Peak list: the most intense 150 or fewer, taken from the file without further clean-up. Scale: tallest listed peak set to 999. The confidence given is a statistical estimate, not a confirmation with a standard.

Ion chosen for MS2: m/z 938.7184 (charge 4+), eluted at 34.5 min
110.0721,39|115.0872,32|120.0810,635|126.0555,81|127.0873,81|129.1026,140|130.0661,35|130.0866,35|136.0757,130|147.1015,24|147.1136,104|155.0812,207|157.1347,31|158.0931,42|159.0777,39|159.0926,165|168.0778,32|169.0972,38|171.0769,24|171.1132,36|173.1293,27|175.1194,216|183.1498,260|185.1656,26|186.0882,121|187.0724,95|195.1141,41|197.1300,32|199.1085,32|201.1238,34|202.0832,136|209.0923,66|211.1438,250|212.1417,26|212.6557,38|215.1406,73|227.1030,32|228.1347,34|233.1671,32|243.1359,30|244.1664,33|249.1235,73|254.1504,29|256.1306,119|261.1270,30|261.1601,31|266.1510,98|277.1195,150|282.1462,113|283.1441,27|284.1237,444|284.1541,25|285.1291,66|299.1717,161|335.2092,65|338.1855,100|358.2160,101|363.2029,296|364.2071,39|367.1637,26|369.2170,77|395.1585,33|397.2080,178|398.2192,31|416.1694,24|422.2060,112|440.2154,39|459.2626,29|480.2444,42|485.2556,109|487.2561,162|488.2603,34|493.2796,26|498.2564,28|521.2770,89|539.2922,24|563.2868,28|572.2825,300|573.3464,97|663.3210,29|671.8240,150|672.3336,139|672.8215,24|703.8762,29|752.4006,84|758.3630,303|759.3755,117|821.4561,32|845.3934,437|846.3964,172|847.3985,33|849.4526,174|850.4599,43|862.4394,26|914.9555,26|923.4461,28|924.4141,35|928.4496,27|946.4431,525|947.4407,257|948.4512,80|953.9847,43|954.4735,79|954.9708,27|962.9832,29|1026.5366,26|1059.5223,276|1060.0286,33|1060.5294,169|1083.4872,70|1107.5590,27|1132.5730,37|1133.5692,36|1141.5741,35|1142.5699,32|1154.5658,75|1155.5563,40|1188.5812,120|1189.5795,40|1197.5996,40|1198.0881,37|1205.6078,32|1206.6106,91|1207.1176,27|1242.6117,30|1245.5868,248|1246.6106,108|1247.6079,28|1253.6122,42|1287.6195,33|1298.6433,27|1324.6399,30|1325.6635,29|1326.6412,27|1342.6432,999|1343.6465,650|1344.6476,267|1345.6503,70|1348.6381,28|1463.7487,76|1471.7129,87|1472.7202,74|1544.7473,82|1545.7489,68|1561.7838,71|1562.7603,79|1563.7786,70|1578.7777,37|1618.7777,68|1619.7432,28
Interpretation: QGLGTVAQDRDYKEPPPAPLFEPGELTSWSFYR
Estimated probability: 99%
Matched intensity: 75%
Bond coverage: 19 of 32
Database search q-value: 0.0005
Neutral mass: 3750.844 Da
Order not shown by the fragments: Q1-G2, G4-R10, Y12-E14, P15-A18, P19-L20
Peak labels: 175.1194 [y1], 338.1855 [y2], 485.2556 [y3], 572.2825 [y4], 758.3630 [y5], 845.3934 [y6], 946.4431 [y7], 1059.5223 [y8], 1188.5812 [y9], 1245.5868 [y10], 1342.6432 [y11], 671.8240 [y11++], 1471.7129 [y12], 1618.7777 [y13], 914.9555 [y15++], 186.0882 [b2], 299.1717 [b3], 1026.5366 [b10], 1141.5741 [b11], 1561.7838 [b14], 1205.6078 [b22++], 928.4496 [y7-H2O], 1324.6399 [y11-H2O], 663.3210 [y11-NH3++], 168.0778 [b2-H2O], 282.1462 [b3-NH3], 440.2154 [b5-NH3], 539.2922 [b6-NH3], 1287.6195 [b12-NH3], 1544.7473 [b14-NH3], 953.9847 [b18-NH3++], 1132.5730 [b21-NH3++], 158.0931 [a2], 127.0873 [internal-PG-CO], 155.0812 [internal-PG], 159.0777 [internal-GT], 169.0972 [internal-PA], 171.1132 [internal-GL], 173.1293 [internal-TV-CO], 183.1498 [internal-PL-CO], 187.0724 [internal-GE], 195.1141 [internal-PP], 197.1300 [internal-LT-H2O], 199.1085 [internal-EP-CO], 201.1238 [internal-TV], 209.0923 [internal-EP-H2O], 211.1438 [internal-PL], 215.1406 [internal-LT], 227.1030 [internal-EP], 228.1347 [internal-GLG], 233.1671 [internal-LF-CO], 243.1359 [internal-EL], 249.1235 [internal-FE-CO], 261.1601 [internal-LF], 266.1510 [internal-PPA], 277.1195 [internal-FE], 284.1237 [internal-EPG], 358.2160 [internal-PLF], 363.2029 [internal-PPPA], 397.2080 [internal-PGEL], 487.2561 [internal-PLFE], 498.2564 [internal-PGELT], 120.0810 [immonium F], 136.0757 [immonium Y], 159.0926 [immonium W], 285.1291 [internal-EPG isotope], 364.2071 [internal-PPPA isotope], 488.2603 [internal-PLFE isotope], 846.3964 [y6 isotope], 847.3985 [y6 2nd isotope], 947.4407 [y7 isotope], 948.4512 [y7 2nd isotope], 1060.5294 [y8 isotope], 1142.5699 [b11 isotope], 1189.5795 [y9 isotope], 1343.6465 [y11 isotope], 1344.6476 [y11 2nd isotope], 1345.6503 [y11 3rd isotope], 1472.7202 [y12 isotope], 1545.7489 [b14-NH3 isotope]

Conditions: Proteolysis: trypsin. Tandem mass spectra were obtained on Q Exactive.